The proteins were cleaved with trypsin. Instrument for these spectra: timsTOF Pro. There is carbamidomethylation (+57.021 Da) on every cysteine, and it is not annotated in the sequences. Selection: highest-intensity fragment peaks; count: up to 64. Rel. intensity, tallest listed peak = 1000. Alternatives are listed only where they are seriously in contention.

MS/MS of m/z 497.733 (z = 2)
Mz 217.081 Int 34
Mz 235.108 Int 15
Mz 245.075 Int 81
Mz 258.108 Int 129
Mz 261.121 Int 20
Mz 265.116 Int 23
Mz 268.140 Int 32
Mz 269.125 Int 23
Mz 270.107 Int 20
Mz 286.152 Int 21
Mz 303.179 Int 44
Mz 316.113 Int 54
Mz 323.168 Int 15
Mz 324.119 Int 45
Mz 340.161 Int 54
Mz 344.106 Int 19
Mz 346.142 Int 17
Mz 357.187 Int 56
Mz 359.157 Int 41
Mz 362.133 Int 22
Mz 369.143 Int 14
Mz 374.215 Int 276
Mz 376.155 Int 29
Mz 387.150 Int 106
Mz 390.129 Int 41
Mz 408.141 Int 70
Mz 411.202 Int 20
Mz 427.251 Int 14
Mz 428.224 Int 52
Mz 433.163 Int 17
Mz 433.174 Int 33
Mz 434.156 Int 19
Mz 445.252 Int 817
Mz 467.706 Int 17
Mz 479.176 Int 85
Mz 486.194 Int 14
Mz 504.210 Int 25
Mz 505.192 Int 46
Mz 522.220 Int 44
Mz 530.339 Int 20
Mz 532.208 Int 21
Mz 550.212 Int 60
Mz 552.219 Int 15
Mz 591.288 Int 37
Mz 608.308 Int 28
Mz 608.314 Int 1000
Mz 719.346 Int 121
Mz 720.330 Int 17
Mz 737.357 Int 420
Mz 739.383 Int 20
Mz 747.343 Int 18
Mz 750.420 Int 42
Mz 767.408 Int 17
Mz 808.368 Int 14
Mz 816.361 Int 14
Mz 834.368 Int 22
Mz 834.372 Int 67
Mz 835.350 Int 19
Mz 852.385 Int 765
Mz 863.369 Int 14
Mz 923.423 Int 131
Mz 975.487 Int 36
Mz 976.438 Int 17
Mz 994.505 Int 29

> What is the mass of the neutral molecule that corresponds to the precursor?
Multiplying (m/z − 1.00728) by 2 gives a neutral mass of 993.451 Da.

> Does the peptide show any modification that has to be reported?
Negative.

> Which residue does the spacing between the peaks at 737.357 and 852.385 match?
The distance between the peaks is 115.028, which fits the residue mass of aspartate (D), 115.027.

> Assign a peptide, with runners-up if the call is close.
* AADEYAAQR - firm, 99%

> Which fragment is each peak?
| m/z | ion |
|---|---|
| 303.179 | y2 |
| 374.215 | y3 |
| 445.252 | y4 |
| 608.314 | y5 |
| 737.357 | y6 |
| 852.385 | y7 |
| 923.423 | y8 |
| 258.108 | b3 |
| 387.150 | b4 |
| 550.212 | b5 |
| 286.152 | y2-NH3 |
| 357.187 | y3-NH3 |
| 428.224 | y4-NH3 |
| 591.288 | y5-NH3 |
| 719.346 | y6-H2O |
| 720.330 | y6-NH3 |
| 834.372 | y7-H2O |
| 835.350 | y7-NH3 |
| 369.143 | b4-H2O |
| 532.208 | b5-H2O |
| 359.157 | a4 |
| 522.220 | a5 |
| 217.081 | internal-DE-CO |
| 235.108 | internal-YA |
| 245.075 | internal-DE |
| 316.113 | internal-ADE |
| 390.129 | internal-DEY-H2O |
| 408.141 | internal-DEY |
| 479.176 | internal-ADEY |

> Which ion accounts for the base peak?
At m/z 608.314: y5, corresponding to the last 5 residues (YAAQR), charge 1+.